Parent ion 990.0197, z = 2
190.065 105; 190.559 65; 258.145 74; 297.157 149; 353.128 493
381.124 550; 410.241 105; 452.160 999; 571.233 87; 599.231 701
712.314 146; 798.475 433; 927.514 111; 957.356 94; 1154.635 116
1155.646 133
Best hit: (+57.02)-C(+57.02)YAFLLVQEPAQIIEK
Posterior probability: 0.40
Close rivals: none of these (0.60)
Precursor neutral mass: 1978.025 Da
Explained peaks: {"y7": 798.475, "y8": 927.514, "y10": 1154.635, "b2": 381.124, "b3": 452.160, "b4": 599.231, "b5": 712.314, "y2-H2O": 258.145, "a1": 190.065, "a2": 353.128, "a4": 571.233, "internal PAQ": 297.157, "internal PAQI": 410.241, "y10 isotope": 1155.646}

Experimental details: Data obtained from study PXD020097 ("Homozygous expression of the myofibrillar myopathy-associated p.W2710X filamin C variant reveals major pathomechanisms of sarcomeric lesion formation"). Source organism: Mus musculus. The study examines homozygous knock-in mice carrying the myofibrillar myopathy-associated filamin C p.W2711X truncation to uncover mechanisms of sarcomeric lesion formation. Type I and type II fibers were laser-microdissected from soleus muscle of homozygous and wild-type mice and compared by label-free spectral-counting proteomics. Conditions of this sample: material: soleus muscle fiber sarcoplasm, laser-microdissected; extract: tryptic digest. Enzyme used for proteolysis: trypsin. Instrument | Q Exactive.